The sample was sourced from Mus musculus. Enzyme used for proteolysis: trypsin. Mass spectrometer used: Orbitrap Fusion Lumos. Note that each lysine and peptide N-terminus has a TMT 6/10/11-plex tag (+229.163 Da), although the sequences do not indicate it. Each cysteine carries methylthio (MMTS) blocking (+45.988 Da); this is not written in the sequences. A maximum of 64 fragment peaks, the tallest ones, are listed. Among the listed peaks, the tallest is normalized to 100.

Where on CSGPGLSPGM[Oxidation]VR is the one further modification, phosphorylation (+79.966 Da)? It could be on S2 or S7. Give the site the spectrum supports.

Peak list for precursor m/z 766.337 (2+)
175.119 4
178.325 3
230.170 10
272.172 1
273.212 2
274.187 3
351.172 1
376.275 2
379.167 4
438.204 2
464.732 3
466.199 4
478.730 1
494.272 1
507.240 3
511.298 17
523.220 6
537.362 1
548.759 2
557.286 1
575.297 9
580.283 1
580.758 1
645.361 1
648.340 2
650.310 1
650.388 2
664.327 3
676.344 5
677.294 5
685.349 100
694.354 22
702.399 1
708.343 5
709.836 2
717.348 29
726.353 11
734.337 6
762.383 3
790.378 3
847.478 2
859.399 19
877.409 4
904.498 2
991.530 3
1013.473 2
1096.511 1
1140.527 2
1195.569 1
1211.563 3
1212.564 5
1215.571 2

S7, not S2, is consistent with b2 at 466.199, b3 at 523.220 and b5 at 677.294. site: S7 | peptide: CSGPGLS[Phospho]PGM[Oxidation]VR.

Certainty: 99%
Explained peaks:
y1 175.119
cleaved tag 230.170
y2 274.187
a1 351.172
b1 379.167
a2 438.204
b2 466.199
y5-CH4SO 511.298
b3 523.220
y5 575.297
b5 677.294
precursor-H3PO4++ 717.348
precursor-CH4SO++ 734.337
a6 762.383
b6 790.378
b7-H3PO4 859.399
b9-H3PO4 1013.473